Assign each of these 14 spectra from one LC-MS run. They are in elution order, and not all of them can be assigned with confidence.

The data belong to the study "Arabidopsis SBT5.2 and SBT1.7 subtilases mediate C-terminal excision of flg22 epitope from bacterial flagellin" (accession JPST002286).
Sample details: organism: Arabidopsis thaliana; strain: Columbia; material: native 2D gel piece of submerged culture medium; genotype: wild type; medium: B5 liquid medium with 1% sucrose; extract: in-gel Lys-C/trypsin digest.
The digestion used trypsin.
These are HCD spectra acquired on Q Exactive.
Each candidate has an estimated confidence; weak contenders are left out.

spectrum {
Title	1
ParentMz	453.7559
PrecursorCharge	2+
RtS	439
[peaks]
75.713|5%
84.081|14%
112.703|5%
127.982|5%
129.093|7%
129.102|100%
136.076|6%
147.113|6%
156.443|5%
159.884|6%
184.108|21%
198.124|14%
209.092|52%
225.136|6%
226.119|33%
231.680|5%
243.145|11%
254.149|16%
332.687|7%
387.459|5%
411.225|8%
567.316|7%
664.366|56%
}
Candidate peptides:
  NKPGVYTK 75%
Neutral mass: 905.497 Da
Annotation:
  129.102 y1-H2O
  664.366 y6
  226.119 b2-NH3
  254.149 int. PGV
  84.081 imm K-NH3
  243.145 b2
  411.225 y3
  567.316 y5
  332.687 y6++
  147.113 y1
  136.076 imm Y
  225.136 b2-H2O

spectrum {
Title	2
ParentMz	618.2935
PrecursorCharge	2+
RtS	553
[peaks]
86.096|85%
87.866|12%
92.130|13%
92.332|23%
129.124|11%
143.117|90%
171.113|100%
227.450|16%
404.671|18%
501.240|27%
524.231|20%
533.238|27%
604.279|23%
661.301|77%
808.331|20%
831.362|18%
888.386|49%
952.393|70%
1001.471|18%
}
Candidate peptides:
  AVLGSM[Oxidation]GSNNNR 90%
Cleavages seen: 5 of 11 | Neutral mass: 1234.572 Da | Order not shown by the fragments: A1-V2, G4-S5, S8-R12
Annotation:
  171.113 b2
  143.117 a2
  86.096 imm L/I
  661.301 y6
  952.393 y9
  888.386 y9-CH4SO
  533.238 y10++
  501.240 y10-CH4SO++
  604.279 y5
  524.231 y10-H2O++
  808.331 y7
  404.671 y7++
  1001.471 y10-CH4SO

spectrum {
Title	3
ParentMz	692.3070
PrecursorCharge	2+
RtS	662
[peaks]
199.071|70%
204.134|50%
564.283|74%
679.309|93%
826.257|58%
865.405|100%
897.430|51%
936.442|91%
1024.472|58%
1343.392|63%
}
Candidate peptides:
  GSSESASVDTC[Carbamidomethyl]VGK 90%
Cleavages seen: 5 of 13 | Neutral mass: 1382.599 Da | Order not shown by the fragments: G1-S5, S7-V8, T10-V12, G13-K14
Annotation:
  865.405 y8
  679.309 y6
  936.442 y9
  564.283 y5
  204.134 y2

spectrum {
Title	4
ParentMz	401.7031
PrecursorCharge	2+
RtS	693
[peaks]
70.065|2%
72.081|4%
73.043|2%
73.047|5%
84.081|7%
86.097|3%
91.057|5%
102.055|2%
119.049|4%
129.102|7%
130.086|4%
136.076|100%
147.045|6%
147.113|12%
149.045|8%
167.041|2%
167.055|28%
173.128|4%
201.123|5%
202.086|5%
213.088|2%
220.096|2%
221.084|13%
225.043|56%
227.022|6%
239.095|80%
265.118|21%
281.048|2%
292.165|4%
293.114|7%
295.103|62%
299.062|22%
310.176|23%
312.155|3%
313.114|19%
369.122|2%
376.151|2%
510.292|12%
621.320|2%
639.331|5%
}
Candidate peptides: no peptide assigned
Neutral mass: 801.392 Da

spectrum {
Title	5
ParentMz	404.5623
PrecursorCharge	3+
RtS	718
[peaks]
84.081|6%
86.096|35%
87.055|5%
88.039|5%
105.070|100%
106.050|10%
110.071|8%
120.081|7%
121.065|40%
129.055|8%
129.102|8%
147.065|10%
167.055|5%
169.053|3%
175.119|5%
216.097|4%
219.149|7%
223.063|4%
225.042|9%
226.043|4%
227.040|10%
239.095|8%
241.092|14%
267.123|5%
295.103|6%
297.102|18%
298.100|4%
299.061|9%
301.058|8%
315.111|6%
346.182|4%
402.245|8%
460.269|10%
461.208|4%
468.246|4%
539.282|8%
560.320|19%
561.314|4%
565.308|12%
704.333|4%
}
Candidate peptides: no reliable match
Neutral mass: 1210.665 Da

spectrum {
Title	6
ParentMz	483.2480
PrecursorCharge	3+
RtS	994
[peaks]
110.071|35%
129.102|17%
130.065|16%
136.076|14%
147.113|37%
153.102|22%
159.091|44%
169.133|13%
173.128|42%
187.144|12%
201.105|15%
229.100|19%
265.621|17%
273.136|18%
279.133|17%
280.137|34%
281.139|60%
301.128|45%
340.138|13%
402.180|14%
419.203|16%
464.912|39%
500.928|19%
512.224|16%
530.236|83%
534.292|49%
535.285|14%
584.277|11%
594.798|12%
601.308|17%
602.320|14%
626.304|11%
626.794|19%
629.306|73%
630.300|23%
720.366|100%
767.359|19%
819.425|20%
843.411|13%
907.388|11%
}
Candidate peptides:
  HYTQVVWSNSVK 99%
Cleavages seen: 7 of 11 | Neutral mass: 1446.722 Da | Order not shown by the fragments: H1-Y2, S8-V11
Annotation:
  720.366 y6
  530.236 b4
  629.306 b5
  534.292 y5
  301.128 b2
  159.091 imm W
  147.113 y1
  110.071 imm H
  819.425 y7
  273.136 a2
  265.621 b4++
  129.102 y1-H2O
  601.308 a5
  512.224 b4-H2O
  402.180 b3
  136.076 imm Y

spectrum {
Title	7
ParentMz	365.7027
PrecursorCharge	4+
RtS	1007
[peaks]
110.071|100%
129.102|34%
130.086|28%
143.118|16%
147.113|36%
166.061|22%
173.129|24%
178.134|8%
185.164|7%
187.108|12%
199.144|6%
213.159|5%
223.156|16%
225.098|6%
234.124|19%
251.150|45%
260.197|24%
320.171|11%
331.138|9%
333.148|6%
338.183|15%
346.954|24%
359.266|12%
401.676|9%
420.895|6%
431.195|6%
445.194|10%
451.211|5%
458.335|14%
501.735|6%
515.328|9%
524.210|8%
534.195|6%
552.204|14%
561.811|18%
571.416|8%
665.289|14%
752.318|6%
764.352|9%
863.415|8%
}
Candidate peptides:
  SLHPDDSHIVVLK 99%
Cleavages seen: 8 of 12 | Neutral mass: 1458.782 Da | Order not shown by the fragments: S1-H3, P4-D6
Annotation:
  110.071 imm H
  251.150 int. LH
  147.113 y1
  129.102 y1-H2O
  130.086 y1-NH3
  173.129 a2
  260.197 y2
  561.811 y10++
  223.156 int. LH-CO
  338.183 b3
  665.289 b6
  458.335 y4
  552.204 int. PDDSH
  359.266 y3
  320.171 b3-H2O
  445.194 b8++
  571.416 y5
  185.164 int. IV-CO
  501.735 b9++
  199.144 int. VV
  333.148 b6++
  752.318 b7
  225.098 int. SH
  213.159 int. IV

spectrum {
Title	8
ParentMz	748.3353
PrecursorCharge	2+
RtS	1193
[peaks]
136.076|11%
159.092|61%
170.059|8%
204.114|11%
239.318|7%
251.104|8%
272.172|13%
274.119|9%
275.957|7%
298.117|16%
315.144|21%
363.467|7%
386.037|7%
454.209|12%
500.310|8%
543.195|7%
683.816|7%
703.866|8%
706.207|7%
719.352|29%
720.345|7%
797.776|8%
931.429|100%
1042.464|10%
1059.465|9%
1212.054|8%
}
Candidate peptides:
  YSWQPDSC[Carbamidomethyl]TVPR 90%
Cleavages seen: 4 of 11 | Neutral mass: 1494.656 Da | Order not shown by the fragments: Y1-S2, W3-Q4, P5-D6, S7-V10, P11-R12
Annotation:
  931.429 y8
  159.092 imm W
  719.352 y6
  315.144 int. WQ
  272.172 y2
  136.076 imm Y
  1042.464 y9-NH3
  274.119 int. SW
  251.104 b2

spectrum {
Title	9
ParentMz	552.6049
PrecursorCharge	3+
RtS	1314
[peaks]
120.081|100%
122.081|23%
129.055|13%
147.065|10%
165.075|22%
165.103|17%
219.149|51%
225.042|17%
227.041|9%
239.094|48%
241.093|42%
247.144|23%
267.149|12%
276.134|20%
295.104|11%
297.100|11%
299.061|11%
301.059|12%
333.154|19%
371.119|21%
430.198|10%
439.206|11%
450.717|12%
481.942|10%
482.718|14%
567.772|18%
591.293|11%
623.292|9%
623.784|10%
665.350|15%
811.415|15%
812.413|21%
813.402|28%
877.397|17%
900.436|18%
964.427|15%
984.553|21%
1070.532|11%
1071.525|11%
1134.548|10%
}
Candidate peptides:
  VFFQGISPTHYM[Oxidation]GR 90%
Cleavages seen: 4 of 13 | Neutral mass: 1654.793 Da | Order not shown by the fragments: V1-F2, F3-Q4, G5-I6, P8-R14
Annotation:
  120.081 imm F
  219.149 a2
  813.402 y7-CH4SO
  247.144 b2
  333.154 int. FQG
  900.436 y8-CH4SO
  567.772 y10++
  877.397 y7
  964.427 y8
  482.718 y8++
  450.717 y8-CH4SO++
  1070.532 y10-CH4SO
  439.206 y7++
  430.198 y7-H2O++
  623.292 y11-NH3++

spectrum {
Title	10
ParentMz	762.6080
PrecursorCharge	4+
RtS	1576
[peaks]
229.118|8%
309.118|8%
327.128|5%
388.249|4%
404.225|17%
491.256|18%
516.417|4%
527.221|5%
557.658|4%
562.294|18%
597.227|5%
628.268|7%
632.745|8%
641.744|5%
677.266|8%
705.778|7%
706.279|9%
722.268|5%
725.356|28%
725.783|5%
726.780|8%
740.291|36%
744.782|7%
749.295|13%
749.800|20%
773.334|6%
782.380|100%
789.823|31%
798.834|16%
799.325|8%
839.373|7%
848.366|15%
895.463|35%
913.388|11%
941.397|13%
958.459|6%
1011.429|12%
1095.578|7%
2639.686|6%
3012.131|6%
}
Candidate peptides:
  DDDGHGTHTSSTAAGSVVEGASLLGYASGTAR 90%
Cleavages seen: 14 of 31 | Neutral mass: 3046.403 Da | Order not shown by the fragments: D1-A13, E19-G20, S22-L23, G29-R32
Annotation:
  782.380 y8
  740.291 b16-H2O++
  895.463 y9
  789.823 b17-H2O++
  725.356 y7
  749.800 b16++ iso1
  491.256 y5
  562.294 y6
  404.225 y4
  798.834 b17++
  848.366 b18++
  749.295 b16++
  941.397 b20++
  1011.429 b22-H2O++
  706.279 b15++ iso1
  632.745 b13-H2O++
  677.266 b14++
  229.118 int. VE
  1095.578 y11
  705.778 b15++
  597.227 b12-H2O++
  641.744 b13++

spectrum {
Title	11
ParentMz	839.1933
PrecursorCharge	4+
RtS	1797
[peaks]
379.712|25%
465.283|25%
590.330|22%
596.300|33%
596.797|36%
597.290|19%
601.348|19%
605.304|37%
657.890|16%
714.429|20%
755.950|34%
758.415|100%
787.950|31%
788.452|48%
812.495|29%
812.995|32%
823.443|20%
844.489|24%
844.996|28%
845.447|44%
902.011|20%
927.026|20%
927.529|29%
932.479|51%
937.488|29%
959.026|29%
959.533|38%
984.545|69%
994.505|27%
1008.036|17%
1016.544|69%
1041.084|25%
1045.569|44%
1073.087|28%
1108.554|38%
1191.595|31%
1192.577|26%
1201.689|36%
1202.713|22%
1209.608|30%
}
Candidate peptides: unknown
Neutral mass: 3352.744 Da

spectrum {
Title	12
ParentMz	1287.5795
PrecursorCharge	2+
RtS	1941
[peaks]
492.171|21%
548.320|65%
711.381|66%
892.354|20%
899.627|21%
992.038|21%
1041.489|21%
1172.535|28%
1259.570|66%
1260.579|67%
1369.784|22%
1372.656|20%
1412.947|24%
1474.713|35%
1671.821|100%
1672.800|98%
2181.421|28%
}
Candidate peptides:
  FTFGDGDYPTTISMTNDYPIYR 90%
Cleavages seen: 7 of 21 | Neutral mass: 2573.144 Da | Order not shown by the fragments: F1-Y8, P9-T11, T15-D17, P19-R22
Annotation:
  1671.821 y14
  1260.579 y10 iso1
  1259.570 y10
  711.381 y5
  548.320 y4
  1172.535 y9
  1041.489 y8
  1372.656 y11

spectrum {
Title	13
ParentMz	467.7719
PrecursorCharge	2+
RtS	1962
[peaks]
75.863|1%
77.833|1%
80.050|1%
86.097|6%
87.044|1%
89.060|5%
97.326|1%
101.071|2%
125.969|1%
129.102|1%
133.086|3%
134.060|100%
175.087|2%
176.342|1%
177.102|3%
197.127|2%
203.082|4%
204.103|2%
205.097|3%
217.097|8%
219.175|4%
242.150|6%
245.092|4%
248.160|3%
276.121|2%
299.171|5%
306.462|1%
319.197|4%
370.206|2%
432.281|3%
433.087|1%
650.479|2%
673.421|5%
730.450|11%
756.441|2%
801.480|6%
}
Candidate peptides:
  GQIAIGFTK 35%
Neutral mass: 933.529 Da
Annotation:
  86.097 imm L/I
  299.171 b3
  248.160 y2
  370.206 b4
  101.071 imm Q
  129.102 y1-H2O

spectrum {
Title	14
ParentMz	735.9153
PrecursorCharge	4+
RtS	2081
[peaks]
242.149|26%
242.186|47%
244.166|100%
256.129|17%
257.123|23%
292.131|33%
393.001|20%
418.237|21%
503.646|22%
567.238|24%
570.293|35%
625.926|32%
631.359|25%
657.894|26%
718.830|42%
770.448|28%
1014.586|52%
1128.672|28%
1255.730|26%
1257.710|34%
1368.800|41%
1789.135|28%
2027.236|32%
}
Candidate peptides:
  LKPGTLNSLTYQQQIQLMLYHIIPK 90%
Cleavages seen: 6 of 24 | Neutral mass: 2939.632 Da | Order not shown by the fragments: L1-K2, P3-Q14, Q16-L17, M18-L19, Y20-I23, P24-K25
Annotation:
  244.166 y2
  1014.586 y8
  242.186 b2
  1368.800 y11
  570.293 int. PGTLNS
  770.448 y6
  1255.730 y10
  256.129 int. PGT